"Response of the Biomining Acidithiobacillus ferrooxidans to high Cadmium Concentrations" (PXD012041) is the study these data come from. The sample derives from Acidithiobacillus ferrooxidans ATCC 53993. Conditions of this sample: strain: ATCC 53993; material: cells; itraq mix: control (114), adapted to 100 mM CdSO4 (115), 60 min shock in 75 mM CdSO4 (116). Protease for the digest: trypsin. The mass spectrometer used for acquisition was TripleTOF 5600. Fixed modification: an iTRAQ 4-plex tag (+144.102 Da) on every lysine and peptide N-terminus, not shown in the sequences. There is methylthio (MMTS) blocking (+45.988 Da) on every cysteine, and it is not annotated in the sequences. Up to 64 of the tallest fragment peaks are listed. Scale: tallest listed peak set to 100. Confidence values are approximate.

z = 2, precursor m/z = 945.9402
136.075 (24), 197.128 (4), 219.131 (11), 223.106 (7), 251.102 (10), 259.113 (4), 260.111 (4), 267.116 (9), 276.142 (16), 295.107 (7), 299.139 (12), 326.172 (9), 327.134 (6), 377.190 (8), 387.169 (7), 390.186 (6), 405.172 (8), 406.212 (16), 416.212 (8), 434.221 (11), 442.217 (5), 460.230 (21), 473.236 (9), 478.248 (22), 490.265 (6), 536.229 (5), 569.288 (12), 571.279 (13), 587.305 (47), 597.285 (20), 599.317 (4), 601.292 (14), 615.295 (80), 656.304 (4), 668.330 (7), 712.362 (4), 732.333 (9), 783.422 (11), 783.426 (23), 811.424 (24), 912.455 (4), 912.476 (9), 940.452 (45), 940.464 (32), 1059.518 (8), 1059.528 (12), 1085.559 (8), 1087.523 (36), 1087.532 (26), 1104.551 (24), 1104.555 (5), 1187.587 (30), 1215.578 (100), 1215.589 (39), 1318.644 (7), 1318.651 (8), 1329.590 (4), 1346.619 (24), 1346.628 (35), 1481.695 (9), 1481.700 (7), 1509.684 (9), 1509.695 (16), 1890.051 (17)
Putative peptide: MTTHPVEFQMYYSL [firm, 99%]
Modifications: only the fixed ones
Monoisotopic mass: 1889.8814 Da
Precursor error: -8.2 ppm
Share of listed intensity explained: 50%
Bond coverage: 11 of 13
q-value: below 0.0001
Source protein: Glutamine synthetase (glnA, B7J4K9)
Neutral mass: 1889.866 Da
Order not fixed by the main ion series: M1-T2, S13-L14
Ions assigned: 136.075: imm(Y), 219.131: y2, 326.172: int PVE, 377.190: b2, 405.172: int EFQ, 460.230: b3-18, 473.236: int PVEF, 478.248: b3, 587.305: a4, 597.285: b4-18, 601.292: int PVEFQ, 615.295: b4, 712.362: b5, 732.333: int PVEFQM, 783.426: a6, 811.424: b6, 940.464: b7, 1087.532: b8, 1187.587: a9, 1215.589: b9, 1329.590: b10-17, 1346.628: b10, 1481.695: a11, 1509.695: b11